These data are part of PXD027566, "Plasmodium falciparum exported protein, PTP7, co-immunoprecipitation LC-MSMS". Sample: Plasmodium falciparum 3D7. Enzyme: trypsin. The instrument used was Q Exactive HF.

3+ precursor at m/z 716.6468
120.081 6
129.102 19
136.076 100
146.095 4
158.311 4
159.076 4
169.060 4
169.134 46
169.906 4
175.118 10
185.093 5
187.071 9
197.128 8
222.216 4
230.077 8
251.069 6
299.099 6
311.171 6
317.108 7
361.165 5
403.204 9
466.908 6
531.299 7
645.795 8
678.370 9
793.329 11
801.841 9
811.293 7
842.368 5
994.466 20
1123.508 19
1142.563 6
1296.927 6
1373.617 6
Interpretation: EGYPVNDSYESNDFKNNR - 99%
Precursor mass error: -0.3 ppm | Explained intensity: 78% | From protein: ribose-phosphate diphosphokinase (PF3D7_1327800, Q8IE40) | Observed mass: 2146.919 Da | Stretches of unproven order: E1-G2, Y3-V5, N6-D7, S8-Y9, S11-D13
Peaks accounted for:
  120.081 immonium F
  136.076 immonium Y
  159.076 a2
  169.060 b2-18
  169.134 int(PV-28)
  175.118 y1
  187.071 b2
  197.128 int(PV)
  230.077 int(ND)
  299.099 int(NDS-18)
  311.171 int(PVN)
  317.108 int(NDS)
  403.204 y3
  531.299 y4
  678.370 y5
  793.329 y13-17^2+
  801.841 y13^2+
  842.368 y14-18^2+
  994.466 y8
  1123.508 y9
  1373.617 y11